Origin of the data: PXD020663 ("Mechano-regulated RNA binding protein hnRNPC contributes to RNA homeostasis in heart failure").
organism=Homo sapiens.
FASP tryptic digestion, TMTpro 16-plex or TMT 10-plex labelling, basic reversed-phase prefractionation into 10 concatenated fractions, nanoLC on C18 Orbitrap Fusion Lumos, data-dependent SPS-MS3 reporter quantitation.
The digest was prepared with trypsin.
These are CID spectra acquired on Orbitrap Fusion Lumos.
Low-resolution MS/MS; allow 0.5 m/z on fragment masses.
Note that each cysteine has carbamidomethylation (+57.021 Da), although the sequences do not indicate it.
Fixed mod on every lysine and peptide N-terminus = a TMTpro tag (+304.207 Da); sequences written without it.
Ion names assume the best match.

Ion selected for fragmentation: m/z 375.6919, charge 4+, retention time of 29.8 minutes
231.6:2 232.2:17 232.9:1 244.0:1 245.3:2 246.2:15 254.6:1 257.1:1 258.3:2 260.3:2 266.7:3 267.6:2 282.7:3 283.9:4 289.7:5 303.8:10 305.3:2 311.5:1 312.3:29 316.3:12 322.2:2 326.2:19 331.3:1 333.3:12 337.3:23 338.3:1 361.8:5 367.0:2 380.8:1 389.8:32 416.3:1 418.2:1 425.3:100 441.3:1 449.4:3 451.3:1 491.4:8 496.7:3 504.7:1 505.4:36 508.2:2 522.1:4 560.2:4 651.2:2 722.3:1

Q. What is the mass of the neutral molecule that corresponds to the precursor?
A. Neutral mass = 4 × (m/z − 1.00728) = 1498.738 Da.

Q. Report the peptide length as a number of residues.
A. A total of 9 residues.

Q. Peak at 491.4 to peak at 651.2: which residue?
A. The gap amounts to 159.8; the matching residue is cysteine (C) with carbamidomethylation at residue mass 160.0.

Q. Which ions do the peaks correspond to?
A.
289.7 y4++
333.3 y5++
389.8 y6++
425.3 y7++
283.9 y7+++
505.4 y8++
337.3 y8+++
491.4 b1
246.2 b1++
651.2 b2
326.2 b2++
560.2 y4-H2O

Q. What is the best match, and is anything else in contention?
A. {"WCALSHHER": 0.99}

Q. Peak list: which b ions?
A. b1 and b2.

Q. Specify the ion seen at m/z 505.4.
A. m/z 505.4 is labelled y8++, which refers to the last 8 residues (CALSHHER), charge 2+.